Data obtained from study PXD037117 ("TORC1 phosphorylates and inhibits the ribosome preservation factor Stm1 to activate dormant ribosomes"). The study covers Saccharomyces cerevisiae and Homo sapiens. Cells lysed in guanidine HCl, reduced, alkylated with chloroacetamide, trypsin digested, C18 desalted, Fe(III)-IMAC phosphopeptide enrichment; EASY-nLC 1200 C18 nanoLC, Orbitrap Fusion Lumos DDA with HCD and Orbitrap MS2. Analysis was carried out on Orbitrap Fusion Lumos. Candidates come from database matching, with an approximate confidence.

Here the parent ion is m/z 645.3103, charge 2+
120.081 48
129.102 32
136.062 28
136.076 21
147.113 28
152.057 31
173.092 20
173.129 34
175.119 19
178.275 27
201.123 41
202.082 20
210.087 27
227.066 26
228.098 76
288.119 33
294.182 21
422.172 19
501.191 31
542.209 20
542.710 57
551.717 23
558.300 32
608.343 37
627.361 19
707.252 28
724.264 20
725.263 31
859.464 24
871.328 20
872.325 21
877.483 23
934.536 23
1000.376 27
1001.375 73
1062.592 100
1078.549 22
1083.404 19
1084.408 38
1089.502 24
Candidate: LSNSS[Phospho]LSNLFK
Estimated confidence: toss-up, 50%
Other contenders: LSNS[Phospho]SLSNLFK [toss-up, 45%]
The site of the modification is ambiguous.
Precursor neutral mass: 1288.606 Da
Peak annotations (top candidate):
120.081	imm. F
129.102	y1-H2O
147.113	y1
173.129	a2
201.123	b2
294.182	y2
608.343	y5
877.483	y8-H3PO4
1078.549	y10-H3PO4
1089.502	y9